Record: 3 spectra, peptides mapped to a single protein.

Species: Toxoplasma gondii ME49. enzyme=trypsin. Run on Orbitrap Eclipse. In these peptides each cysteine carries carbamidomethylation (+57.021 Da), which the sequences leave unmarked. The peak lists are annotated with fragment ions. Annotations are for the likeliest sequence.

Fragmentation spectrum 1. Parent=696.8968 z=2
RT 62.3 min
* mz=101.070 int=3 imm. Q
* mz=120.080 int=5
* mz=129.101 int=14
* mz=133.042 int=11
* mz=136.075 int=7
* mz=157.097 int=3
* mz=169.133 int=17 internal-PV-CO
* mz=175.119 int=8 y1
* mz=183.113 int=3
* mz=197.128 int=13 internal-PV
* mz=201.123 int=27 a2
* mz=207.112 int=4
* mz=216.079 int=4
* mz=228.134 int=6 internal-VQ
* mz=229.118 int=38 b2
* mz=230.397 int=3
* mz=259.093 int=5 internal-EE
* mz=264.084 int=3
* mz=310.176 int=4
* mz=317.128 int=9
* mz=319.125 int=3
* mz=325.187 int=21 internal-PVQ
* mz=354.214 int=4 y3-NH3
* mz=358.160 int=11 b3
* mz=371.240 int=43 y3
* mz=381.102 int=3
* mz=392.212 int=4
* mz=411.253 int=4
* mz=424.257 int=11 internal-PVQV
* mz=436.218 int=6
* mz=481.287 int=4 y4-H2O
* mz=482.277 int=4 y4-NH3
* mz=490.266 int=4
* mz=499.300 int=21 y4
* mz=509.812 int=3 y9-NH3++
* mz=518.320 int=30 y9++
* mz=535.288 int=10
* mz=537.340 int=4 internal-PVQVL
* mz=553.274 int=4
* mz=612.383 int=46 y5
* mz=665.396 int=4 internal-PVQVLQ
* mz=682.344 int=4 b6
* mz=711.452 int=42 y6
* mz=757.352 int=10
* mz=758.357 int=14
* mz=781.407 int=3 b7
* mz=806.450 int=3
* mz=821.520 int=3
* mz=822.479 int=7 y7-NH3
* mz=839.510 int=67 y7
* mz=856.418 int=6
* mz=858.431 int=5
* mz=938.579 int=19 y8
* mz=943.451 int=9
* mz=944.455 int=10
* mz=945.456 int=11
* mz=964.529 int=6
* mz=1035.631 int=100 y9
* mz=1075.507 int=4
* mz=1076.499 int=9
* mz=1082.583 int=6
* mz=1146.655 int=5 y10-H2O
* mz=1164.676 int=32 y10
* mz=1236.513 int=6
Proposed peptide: VEEPVQVLQPVR - 99%

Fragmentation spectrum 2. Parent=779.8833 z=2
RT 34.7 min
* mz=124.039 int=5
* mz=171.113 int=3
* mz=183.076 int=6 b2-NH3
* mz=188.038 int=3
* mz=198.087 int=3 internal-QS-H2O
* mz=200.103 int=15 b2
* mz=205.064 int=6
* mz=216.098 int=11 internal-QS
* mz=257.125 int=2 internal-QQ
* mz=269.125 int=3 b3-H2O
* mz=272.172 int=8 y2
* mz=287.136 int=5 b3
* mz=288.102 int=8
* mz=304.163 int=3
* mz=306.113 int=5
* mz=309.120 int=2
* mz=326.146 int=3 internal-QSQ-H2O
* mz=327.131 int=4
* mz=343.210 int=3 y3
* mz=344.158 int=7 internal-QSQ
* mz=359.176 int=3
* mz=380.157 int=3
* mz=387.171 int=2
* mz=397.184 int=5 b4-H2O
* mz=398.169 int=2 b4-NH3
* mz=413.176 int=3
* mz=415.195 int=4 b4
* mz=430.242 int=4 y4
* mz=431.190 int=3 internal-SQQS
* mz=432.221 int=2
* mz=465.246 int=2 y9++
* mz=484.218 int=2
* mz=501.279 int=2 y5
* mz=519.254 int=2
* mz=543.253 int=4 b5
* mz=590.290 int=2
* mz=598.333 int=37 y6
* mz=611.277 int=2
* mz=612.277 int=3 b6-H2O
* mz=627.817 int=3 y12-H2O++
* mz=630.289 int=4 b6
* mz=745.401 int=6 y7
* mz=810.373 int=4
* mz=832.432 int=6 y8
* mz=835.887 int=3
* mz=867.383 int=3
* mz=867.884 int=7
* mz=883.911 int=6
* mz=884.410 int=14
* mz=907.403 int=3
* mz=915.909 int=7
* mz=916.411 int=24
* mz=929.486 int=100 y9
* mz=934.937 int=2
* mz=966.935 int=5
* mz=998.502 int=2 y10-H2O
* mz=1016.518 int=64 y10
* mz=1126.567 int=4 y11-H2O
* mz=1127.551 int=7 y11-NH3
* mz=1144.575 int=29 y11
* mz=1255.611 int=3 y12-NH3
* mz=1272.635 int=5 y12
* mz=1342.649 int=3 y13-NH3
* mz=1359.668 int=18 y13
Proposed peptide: AQSQQSPSFPASAPR - 99%
Apparently also in the isolation window: GM[Oxidation]TVTPPQAM[Oxidation]VDEHGYANNGSK (3+, m/z 779.35): 205.06: b2; 306.11: b3; 519.25: y5; 590.29: y6; 810.37: y8

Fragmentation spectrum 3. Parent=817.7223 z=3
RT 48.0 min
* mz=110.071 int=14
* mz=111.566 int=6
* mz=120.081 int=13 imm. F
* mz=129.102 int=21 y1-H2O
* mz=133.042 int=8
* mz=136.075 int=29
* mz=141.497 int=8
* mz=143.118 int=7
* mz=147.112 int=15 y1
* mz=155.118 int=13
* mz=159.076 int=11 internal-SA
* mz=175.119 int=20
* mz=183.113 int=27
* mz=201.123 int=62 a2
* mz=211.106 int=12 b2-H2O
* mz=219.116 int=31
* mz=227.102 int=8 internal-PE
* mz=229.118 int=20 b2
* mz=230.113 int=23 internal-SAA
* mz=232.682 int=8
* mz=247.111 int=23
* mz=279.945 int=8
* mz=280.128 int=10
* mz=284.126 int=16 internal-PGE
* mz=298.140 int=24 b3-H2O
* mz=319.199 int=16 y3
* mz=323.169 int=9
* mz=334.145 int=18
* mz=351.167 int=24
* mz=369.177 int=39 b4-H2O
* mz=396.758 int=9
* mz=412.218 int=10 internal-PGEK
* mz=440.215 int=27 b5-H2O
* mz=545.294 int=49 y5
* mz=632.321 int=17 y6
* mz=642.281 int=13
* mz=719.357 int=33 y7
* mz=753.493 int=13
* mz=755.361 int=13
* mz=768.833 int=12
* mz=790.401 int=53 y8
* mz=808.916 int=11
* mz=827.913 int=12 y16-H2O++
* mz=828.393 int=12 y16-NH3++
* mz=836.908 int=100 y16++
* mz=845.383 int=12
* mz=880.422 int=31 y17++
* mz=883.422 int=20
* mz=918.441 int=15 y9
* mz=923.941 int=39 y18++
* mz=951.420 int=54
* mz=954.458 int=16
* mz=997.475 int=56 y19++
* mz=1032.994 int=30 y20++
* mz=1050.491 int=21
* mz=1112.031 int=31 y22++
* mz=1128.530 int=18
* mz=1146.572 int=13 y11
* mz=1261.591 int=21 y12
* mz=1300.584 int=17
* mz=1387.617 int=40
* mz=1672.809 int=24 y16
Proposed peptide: EVSAAFSSPGEKDDLQASSPETAK - 99%

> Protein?
Uncharacterized protein (TGME49_315270, A0A125YNA3).

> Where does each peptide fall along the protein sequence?
EVSAAFSSPGEKDDLQASSPETAK (360-383), VEEPVQVLQPVR (453-464), AQSQQSPSFPASAPR (489-503).

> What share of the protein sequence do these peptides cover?
They cover 7% of the protein, 51 of its 780 residues.